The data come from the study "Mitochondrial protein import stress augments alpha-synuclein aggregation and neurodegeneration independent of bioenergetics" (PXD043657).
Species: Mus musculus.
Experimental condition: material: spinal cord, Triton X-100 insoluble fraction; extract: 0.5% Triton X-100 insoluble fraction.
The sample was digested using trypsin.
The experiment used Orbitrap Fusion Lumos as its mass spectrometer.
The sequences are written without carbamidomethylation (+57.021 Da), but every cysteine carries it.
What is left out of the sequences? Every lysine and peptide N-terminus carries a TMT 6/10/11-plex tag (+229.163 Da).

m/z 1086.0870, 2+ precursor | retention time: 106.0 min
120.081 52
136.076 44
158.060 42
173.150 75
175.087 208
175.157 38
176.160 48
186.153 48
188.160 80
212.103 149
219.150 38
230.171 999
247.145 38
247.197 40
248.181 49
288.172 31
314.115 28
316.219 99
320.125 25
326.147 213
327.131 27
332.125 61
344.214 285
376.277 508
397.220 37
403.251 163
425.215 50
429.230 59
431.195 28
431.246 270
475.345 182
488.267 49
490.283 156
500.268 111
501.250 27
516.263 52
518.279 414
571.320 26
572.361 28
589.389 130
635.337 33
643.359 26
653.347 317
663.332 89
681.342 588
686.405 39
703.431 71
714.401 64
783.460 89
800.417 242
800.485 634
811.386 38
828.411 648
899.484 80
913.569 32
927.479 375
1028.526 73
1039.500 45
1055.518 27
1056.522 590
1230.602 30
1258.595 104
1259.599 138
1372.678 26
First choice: NSSYFVEW[Oxidation]IPNNVK (prob. 90%)
Modifications: oxidation on W8 | Precursor error: +6.0 ppm | Intensity explained: 88% | Precursor neutral mass: 2170.159 Da
Explained peaks:
120.081  imm. F
136.076  imm. Y
212.103  internal-PN
219.150  internal-FV-CO
230.171  tag ion
247.145  internal-FV
314.115  internal-EW[Oxidation]-H2O
316.219  a1
326.147  internal-PNN
332.125  internal-EW[Oxidation]
344.214  b1
376.277  y1
403.251  a2
425.215  internal-PNNV
431.195  internal-VEW[Oxidation]
431.246  b2
475.345  y2
490.283  a3
500.268  b3-H2O
501.250  b3-NH3
518.279  b3
572.361  y3-NH3
589.389  y3
653.347  a4
663.332  b4-H2O
681.342  b4
686.405  y4-NH3
703.431  y4
783.460  y5-NH3
800.417  a5
800.485  y5
811.386  b5-NH3
828.411  b5
899.484  a6
913.569  y6
927.479  b6
1028.526  a7
1039.500  b7-NH3
1056.522  b7
1230.602  a8
1258.595  b8
1259.599  b8 iso1